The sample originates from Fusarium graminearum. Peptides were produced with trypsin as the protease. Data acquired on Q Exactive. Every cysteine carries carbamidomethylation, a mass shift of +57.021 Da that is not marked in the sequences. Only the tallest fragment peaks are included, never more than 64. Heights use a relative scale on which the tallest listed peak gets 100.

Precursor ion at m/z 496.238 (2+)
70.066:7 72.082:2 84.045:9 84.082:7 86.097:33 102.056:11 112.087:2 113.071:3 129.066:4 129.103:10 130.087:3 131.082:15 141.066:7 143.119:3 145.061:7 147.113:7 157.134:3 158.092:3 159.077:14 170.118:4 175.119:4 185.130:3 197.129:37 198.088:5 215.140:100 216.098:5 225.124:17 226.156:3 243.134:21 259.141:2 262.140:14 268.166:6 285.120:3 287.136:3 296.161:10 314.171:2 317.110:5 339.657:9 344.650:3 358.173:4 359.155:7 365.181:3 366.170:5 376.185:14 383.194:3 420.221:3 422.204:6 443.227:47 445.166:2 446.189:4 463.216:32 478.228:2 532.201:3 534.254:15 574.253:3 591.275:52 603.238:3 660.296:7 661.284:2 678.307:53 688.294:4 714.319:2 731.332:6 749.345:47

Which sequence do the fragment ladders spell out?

Precursor m/z 496.238, charge 2+, neutral mass 990.461 Da.

y ladder, starting at 19.018 for water plus a proton, read from the C-terminus:
y1 147.113: +128.095 = K
y2 262.140: +115.027 = D
y3 376.185: +114.045 = N
y4 463.216: +87.031 = S
y5 534.254: +71.038 = A
y6 591.275: +57.021 = G
y7 678.307: +87.032 = S
y8 749.345: +71.038 = A
From the final y ion to the full peptide (MH+): 242.12 = a gap, perhaps E + L/I, or K + N

The b series is read from the N-terminus and starts from a proton (1.007):
b2 243.134: +242.127 = a gap, perhaps E + L/I, or K + N
b3 314.171: +71.037 = A

Combined: [gap 242.127]ASGASNDK. These steps give only the mass of each gap.

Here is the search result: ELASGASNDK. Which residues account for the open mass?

242.127 Da is EL, whose residues add up to 242.127.
The whole peptide comes to 990.462 Da, against 990.461 measured.

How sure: confident
Interpreted peaks:
84.045	imm(E-H2O)
84.082	imm(K-NH3)
86.097	imm(L/I)
102.056	a1
129.066	int GA
129.103	y1-H2O
130.087	y1-NH3
131.082	int AS-CO
141.066	int AS-H2O
145.061	int SG
147.113	y1
157.134	int LA-CO
159.077	int AS
185.130	int LA
198.088	int ASG-H2O
215.140	a2
216.098	int ASG
225.124	b2-H2O
243.134	b2
262.140	y2
287.136	y6-H2O^2+
296.161	b3-H2O
314.171	b3
317.110	int SND
339.657	y7^2+
358.173	y3-H2O
359.155	y3-NH3
366.170	y8-H2O^2+
376.185	y3
383.194	b4-H2O
446.189	y4-NH3
463.216	y4
534.254	y5
574.253	y6-NH3
591.275	y6
660.296	y7-H2O
661.284	y7-NH3
678.307	y7
731.332	y8-H2O
749.345	y8